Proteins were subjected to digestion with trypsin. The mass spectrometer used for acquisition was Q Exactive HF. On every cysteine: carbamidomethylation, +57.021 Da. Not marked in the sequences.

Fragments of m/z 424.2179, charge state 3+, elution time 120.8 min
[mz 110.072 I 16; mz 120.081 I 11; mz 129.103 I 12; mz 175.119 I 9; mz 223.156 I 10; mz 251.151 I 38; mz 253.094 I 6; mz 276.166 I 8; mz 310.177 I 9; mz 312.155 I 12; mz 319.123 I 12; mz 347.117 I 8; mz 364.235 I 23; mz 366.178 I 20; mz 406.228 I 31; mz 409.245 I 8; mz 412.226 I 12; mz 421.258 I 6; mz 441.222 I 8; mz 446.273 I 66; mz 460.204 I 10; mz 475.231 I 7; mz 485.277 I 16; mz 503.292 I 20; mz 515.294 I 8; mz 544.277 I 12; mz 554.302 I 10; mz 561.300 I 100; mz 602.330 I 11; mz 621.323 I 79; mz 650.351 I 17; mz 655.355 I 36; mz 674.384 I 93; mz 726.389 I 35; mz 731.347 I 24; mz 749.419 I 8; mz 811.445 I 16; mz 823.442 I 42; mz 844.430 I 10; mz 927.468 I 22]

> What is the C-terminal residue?
Arginine [R].

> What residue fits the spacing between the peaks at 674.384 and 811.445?
The match is histidine (H): gap 137.061, residue mass 137.059.

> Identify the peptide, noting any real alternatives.
CWLHLN[Deamidated]GITR
Estimated confidence: high

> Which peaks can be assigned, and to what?
175.119: y1, 276.166: y2, 446.273: y4, 561.300: y5, 674.384: y6, 811.445: y7, 406.228: y7²⁺, 347.117: b2, 460.204: b3, 544.277: y5-NH3, 319.123: a2, 223.156: int. LH-CO, 251.151: int. LH, 364.235: int. LHL, 366.178: int. HLN[Deamidated], 110.072: immonium H

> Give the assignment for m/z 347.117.
That peak, m/z 347.117, is b2: the first 2 residues (CW), charge 1+.

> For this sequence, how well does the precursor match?
Expected m/z 424.2169; deviation +2.4 ppm.